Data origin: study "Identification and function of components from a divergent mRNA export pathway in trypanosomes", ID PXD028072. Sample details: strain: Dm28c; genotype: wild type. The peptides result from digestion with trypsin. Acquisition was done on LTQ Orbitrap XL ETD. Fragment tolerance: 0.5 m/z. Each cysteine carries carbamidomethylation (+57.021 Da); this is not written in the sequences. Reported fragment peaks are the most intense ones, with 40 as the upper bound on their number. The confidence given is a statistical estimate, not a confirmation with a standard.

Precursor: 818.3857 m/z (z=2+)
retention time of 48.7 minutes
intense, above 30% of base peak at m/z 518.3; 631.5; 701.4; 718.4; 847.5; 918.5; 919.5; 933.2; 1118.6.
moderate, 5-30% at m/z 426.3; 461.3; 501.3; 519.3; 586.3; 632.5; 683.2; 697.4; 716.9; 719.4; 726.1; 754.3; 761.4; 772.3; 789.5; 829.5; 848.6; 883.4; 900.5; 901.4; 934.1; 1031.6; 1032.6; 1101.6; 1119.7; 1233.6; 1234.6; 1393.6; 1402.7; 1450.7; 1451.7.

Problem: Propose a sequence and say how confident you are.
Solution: NAGCDSLAESLGNLSK
ID confidence: 0.99

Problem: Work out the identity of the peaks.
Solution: 461.3 -> y4 | 501.3 -> b5-NH3 or y5-NH3 | 518.3 -> y5 or b5 | 631.5 -> y6 | 632.5 -> y6 isotope | 697.4 -> y13^2 | 701.4 -> b7-NH3 or y7-NH3 | 718.4 -> y7 or b7 | 726.1 -> y14^2 | 761.4 -> y15^2 or a8 | 772.3 -> b8-NH3 | 789.5 -> b8 | 829.5 -> y8-H2O | 847.5 -> y8 | 848.6 -> y8 isotope | 900.5 -> b9-H2O or y9-H2O | 901.4 -> b9-NH3 | 918.5 -> y9 | 919.5 -> y9 isotope | 1031.6 -> y10 | 1101.6 -> y11-NH3 or b11-NH3 | 1118.6 -> y11 | 1119.7 -> y11 isotope | 1233.6 -> y12 | 1234.6 -> y12 isotope | 1393.6 -> y13 | 1402.7 -> b14 | 1450.7 -> y14 | 1451.7 -> y14 isotope

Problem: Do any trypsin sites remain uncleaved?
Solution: Count: 0.